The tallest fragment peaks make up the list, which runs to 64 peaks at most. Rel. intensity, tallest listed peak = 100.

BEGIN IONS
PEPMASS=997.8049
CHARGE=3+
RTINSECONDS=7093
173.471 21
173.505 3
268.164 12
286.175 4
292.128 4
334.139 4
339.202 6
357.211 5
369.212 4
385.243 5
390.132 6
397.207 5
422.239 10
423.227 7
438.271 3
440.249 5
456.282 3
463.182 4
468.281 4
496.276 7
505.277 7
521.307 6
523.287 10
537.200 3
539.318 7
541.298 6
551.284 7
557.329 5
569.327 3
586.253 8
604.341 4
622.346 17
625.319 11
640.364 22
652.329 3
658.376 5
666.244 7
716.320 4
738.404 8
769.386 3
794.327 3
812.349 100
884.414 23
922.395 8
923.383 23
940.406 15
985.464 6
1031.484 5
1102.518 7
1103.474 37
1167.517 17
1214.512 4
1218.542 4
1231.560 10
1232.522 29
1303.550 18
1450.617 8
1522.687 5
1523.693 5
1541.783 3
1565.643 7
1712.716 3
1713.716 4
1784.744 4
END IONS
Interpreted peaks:
268.164 b3-H2O
286.175 b3
292.128 int. YQ
334.139 int. AFD
357.211 int. SVVA
385.243 b4
390.132 int. PEM(+31.99)
397.207 int. PVEA
422.239 int. PAGPV
423.227 y3
438.271 b5-H2O
456.282 b5
463.182 int. EAFD
537.200 int. PEM(+31.99)F
539.318 b6-H2O
551.284 int. PAGPVE
557.329 b6
586.253 y4
640.364 b7-H2O
658.376 b7
666.244 int. PEM(+31.99)FE
812.349 y6
922.395 y7-H2O
923.383 y7-NH3
940.406 y7
1103.474 y8
1167.517 y20 2+
1214.512 y9-H2O
1232.522 y9
1303.550 y10
1450.617 y11
1541.783 b16
1565.643 y12
1712.716 y13
1713.716 y13 isotope
Hits:
1. VSVVATTPAGPVEAFDFAEYQPEM(+31.99)FEK (90%)
Modified residues: dioxidation on M24 | Molecular formula: C136H199N29O45S | Monoisotopic mass: 2990.3896 Da | Mass error: +1.1 ppm | Neutral mass: 2990.393 Da

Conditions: The origin of the sample is Sus scrofa. The proteins were cleaved with trypsin. The measurements were made on Orbitrap Fusion.